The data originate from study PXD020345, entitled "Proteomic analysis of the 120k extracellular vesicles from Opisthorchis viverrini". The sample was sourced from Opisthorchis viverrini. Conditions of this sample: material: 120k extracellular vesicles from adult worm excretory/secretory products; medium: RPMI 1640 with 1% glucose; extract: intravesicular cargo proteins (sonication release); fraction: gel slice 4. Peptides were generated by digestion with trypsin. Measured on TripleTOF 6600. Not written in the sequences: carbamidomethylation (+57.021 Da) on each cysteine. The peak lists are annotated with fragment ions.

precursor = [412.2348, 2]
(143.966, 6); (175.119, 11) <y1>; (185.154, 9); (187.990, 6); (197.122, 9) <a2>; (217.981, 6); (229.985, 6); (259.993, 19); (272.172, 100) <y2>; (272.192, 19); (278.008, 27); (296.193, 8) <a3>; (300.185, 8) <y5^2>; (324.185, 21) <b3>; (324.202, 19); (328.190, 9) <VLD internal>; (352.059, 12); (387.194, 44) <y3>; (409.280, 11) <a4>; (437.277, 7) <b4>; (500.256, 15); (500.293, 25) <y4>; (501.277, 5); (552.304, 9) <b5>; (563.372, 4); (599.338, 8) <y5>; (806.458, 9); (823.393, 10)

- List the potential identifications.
  (pyro)-QLVLDPR
Match probability: 0.99

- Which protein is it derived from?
  Uncharacterized protein (X801_07105, A0A1S8WRW1), residues 46 to 52.

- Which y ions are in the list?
  y1, y2, y3, y4 and y5.

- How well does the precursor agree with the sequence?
  The calculated value is m/z 412.2373, and the resulting error is -6.0 ppm.